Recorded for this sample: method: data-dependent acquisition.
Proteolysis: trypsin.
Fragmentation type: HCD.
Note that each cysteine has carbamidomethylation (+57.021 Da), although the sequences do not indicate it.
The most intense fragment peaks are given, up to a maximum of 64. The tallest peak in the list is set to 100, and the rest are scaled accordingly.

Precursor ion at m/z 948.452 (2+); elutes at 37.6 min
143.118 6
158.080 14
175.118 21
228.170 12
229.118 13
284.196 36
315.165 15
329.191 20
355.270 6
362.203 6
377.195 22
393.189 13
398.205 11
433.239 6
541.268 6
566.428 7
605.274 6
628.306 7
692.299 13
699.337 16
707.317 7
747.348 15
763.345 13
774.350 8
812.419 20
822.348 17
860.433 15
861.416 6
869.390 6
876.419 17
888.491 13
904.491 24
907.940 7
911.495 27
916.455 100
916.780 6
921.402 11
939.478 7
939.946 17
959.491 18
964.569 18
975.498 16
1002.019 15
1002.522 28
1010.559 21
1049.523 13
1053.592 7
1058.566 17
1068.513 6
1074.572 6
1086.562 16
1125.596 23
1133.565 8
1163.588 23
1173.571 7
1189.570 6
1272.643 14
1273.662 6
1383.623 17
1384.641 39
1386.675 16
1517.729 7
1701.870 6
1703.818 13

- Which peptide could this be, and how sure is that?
  KGEMNFDVVIASPDAM(ox)R
Reliability: 98%

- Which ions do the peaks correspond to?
  y(1) (175.118) | b(3) (315.165) | y(3)-CH4SO (329.191) | y(3) (393.189) | y(5)-CH4SO (541.268) | y(5) (605.274) | y(6)-CH4SO (628.306) | y(6) (692.299) | y(7)-CH4SO (699.337) | b(6) (707.317) | y(7) (763.345) | y(8)-CH4SO (812.419) | b(7) (822.348) | y(8) (876.419) | y(9)-CH4SO (911.495) | p-CH4SO^2+ (916.455) | b(8) (921.402) | p-NH3^2+ (939.946) | y(9) (975.498) | y(10)-CH4SO (1010.559) | y(10) (1074.572) | b(10) (1133.565) | y(11) (1189.570) | y(14)-CH4SO (1517.729)

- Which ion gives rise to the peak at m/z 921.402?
  That's b(8) at m/z 921.402, in other words the first 8 residues (KGEMNFDV), charge 1+.